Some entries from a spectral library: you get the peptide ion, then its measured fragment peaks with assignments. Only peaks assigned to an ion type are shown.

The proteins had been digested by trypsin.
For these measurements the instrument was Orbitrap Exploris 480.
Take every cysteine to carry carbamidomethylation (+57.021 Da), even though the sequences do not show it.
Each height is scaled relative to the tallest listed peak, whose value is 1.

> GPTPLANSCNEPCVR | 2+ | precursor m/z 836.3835
127.0866|0.317 = a2
155.0810|0.368 = b2
175.1191|0.424 = y1
183.1484|0.412 = PL-CO internal
211.1447|0.417 = PL internal
238.1188|0.179 = b3-H2O
256.1292|0.401 = b3
282.1806|0.196 = PLA internal
531.2704|0.658 = y4
708.8246|0.874 = y12 2+
774.3665|0.166 = y6
934.3859|0.323 = y7
1021.4166|0.582 = y8
1135.4502|1.000 = y9
1206.5116|0.961 = y10
1319.5651|0.421 = y11
1416.6377|0.697 = y12
Chance of being right: 0.99

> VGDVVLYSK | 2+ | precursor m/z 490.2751
129.1017|1.000 = a2
130.0859|0.341 = y1-NH3
136.0753|0.902 = immonium Y
147.1124|0.443 = y1
157.0956|0.398 = b2
234.1448|0.297 = y2
272.1234|0.659 = b3
343.1967|0.135 = a4
371.1903|0.238 = b4
397.2067|0.420 = y3
510.2901|0.277 = y4
609.3605|0.293 = y5
823.4500|0.147 = y7
880.4737|0.562 = y8
Chance of being right: 0.99

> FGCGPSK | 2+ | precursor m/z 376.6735
120.0810|1.000 = immonium F
127.0872|0.016 = GP-CO internal
129.1024|0.230 = y1-H2O
130.0866|0.075 = y1-NH3
133.0434|0.053 = immonium C(cam)
147.1130|0.119 = y1
155.0812|0.036 = GP internal
177.1029|0.060 = a2
205.0985|0.045 = b2
216.1345|0.013 = y2-H2O
218.0604|0.014 = GC internal
234.1449|0.025 = y2
274.6276|0.019 = y5 2+
313.1881|0.013 = y3-H2O
331.1970|0.070 = y3
365.1267|0.013 = b3
388.2195|0.127 = y4
531.2249|0.011 = y5-NH3
548.2484|0.072 = y5
605.2714|0.287 = y6
Chance of being right: 0.99